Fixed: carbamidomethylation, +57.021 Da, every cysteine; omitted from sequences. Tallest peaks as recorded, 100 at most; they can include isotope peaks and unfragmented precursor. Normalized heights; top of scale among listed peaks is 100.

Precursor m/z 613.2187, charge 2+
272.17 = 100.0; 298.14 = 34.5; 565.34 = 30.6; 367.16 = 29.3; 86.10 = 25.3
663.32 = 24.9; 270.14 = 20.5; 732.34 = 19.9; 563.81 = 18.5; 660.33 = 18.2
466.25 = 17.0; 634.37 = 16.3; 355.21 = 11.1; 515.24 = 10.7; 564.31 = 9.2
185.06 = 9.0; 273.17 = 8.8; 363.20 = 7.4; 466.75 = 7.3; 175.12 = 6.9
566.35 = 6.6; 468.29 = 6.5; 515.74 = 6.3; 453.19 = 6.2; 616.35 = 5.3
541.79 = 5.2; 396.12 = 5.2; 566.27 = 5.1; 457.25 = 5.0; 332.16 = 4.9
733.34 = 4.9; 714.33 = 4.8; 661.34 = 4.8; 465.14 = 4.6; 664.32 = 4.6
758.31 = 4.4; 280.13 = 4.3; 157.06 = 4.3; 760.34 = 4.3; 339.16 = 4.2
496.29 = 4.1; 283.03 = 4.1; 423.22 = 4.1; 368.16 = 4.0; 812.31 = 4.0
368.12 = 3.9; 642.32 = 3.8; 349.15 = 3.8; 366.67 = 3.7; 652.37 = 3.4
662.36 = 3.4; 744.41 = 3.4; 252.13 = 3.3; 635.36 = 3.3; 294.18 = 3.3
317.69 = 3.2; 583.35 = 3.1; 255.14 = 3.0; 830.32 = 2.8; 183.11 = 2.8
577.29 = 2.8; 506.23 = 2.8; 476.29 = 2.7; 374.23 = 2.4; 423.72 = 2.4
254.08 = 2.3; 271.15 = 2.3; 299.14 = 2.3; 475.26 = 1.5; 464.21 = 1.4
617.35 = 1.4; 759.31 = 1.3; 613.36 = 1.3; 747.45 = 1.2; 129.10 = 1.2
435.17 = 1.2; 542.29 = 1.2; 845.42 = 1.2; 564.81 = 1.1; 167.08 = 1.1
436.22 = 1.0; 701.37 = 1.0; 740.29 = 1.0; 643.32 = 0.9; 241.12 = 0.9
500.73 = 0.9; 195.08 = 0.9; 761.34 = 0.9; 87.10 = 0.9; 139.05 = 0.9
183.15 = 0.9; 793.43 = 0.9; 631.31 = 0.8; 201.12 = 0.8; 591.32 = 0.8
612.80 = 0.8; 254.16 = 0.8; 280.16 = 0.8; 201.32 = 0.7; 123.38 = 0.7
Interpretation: S[Phospho]DIS[Phospho]PLT[Phospho]PR
P(correct): 0.95
Formula: C42H75N12O24P3
Monoisotopic mass: 1224.4230 Da
Error: -0.1 ppm
Share of listed intensity explained: 54%
Measured neutral mass: 1224.423 Da
Marked peaks:
y1 +R: 175.12
y2 +P: 272.17
y3 +T[Phospho]: 453.19
y4 +L: 566.27
y5 +P: 663.32
y5(2+): 332.16
y6 +S[Phospho]: 830.32
b2 +S[Phospho]D: 283.03
b3 +I: 396.12
y2-H2O: 254.16
y2-NH3: 255.14
y3-H3PO4: 355.21
y3-H2O: 435.17
y4-H3PO4: 468.29
y5-H3PO4: 565.34
y6-H3PO4: 732.34
y6-H2O: 812.31
y6-H3PO4(2+): 366.67
y7-H3PO4: 845.42
y7-H3PO4(2+): 423.22
b2-H3PO4: 185.06
b3-H3PO4: 298.14
b4-H3PO4: 465.14
a3: 368.12
Imm-L/I: 86.10
Imm-L/I+i: 87.10
y2+i: 273.17
b3-H3PO4+i: 299.14
y7-H3PO4(2+)+i: 423.72
y5-H3PO4+i: 566.35
y5+i: 664.32
y6-H3PO4+i: 733.34

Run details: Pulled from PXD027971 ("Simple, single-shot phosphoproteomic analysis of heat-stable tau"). The study's record names Macaca mulatta and Rattus norvegicus. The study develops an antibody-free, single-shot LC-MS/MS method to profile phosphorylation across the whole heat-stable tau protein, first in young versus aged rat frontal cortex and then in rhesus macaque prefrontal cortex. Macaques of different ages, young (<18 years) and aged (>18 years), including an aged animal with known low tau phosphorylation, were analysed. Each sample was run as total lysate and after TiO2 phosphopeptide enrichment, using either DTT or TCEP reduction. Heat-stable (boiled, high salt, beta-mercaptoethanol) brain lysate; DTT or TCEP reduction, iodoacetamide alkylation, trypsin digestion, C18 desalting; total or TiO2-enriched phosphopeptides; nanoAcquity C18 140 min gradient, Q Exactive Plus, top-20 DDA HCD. Recorded for this sample: material: dorsolateral prefrontal cortex; time: 25.3 years of age; age group: aged; extract: heat-stable fraction, TiO2 phosphopeptide enrichment. Digested with trypsin.